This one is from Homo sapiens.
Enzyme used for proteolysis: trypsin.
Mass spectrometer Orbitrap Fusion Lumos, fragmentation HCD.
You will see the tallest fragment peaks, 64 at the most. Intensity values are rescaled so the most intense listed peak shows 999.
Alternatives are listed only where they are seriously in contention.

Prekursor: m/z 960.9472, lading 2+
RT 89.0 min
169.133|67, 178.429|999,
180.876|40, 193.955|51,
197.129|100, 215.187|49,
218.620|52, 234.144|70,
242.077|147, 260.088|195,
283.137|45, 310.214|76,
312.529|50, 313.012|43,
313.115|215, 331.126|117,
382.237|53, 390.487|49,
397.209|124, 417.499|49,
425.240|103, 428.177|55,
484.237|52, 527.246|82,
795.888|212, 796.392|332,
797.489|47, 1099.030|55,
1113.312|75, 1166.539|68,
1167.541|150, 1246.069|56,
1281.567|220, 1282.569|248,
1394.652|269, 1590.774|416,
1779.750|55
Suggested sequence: (carb)-DTAPVLDSDGSYFIYSK
Confidence: 85%
PTMs: carbamylation on the N-terminus | Elemental formula: C86H125N19O31 | Precursor error: +0.5 ppm | Intensity explained: 61% | Residues whose order the peaks leave open: D1-T2, S8-I14, S16-K17
Fragment matches:
169.133|67 "int(PV-CO)", 178.429|999 "none",
180.876|40 "none", 193.955|51 "none",
197.129|100 "int(PV)", 215.187|49 "none",
218.620|52 "none", 234.144|70 "y2",
242.077|147 "b2-H2O", 260.088|195 "b2",
283.137|45 "none", 310.214|76 "int(PVL)",
312.529|50 "none", 313.012|43 "none",
313.115|215 "b3-H2O", 331.126|117 "b3",
382.237|53 "none", 390.487|49 "none",
397.209|124 "y3", 417.499|49 "none",
425.240|103 "int(PVLD)", 428.177|55 "b4",
484.237|52 "none", 527.246|82 "b5",
795.888|212 "y14^2", 796.392|332 "y14^2 M+1",
797.489|47 "none", 1099.030|55 "none",
1113.312|75 "none", 1166.539|68 "y10",
1167.541|150 "none", 1246.069|56 "none",
1281.567|220 "y11", 1282.569|248 "y11 M+1",
1394.652|269 "y12", 1590.774|416 "y14",
1779.750|55 "none"